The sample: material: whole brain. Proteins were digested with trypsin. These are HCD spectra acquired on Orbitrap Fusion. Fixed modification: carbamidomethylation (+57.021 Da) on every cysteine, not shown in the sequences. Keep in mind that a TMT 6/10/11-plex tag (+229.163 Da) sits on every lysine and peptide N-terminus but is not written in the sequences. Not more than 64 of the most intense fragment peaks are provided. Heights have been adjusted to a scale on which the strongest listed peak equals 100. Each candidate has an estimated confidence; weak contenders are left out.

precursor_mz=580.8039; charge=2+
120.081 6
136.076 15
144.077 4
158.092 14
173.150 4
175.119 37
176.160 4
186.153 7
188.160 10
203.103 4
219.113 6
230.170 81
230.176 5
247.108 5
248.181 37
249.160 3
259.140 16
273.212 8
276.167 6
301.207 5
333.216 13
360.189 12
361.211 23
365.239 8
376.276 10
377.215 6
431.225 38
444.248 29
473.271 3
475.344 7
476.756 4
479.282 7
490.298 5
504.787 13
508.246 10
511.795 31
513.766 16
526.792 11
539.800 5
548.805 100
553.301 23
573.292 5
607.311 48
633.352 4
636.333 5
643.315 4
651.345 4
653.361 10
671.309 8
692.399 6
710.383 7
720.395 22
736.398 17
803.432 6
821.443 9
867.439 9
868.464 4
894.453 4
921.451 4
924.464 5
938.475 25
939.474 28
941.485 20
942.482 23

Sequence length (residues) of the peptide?
7 residues long.

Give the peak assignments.
175.119 → y1
276.167 → y2
377.215 → y3
490.298 → y4
653.361 → y5
361.211 → b1
508.246 → b2
671.309 → b3
158.092 → y1-NH3
259.140 → y2-NH3
360.189 → y3-NH3
473.271 → y4-NH3
636.333 → y5-NH3
736.398 → y6-CH4SO
444.248 → b2-CH4SO
607.311 → b3-CH4SO
720.395 → b4-CH4SO
821.443 → b5-CH4SO
333.216 → a1
643.315 → a3
548.805 → parent-CH4SO 2+
136.076 → Y immonium
230.170 → tag ion

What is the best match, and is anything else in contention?
MM[+15.9949]YLTTR
Match confidence: very high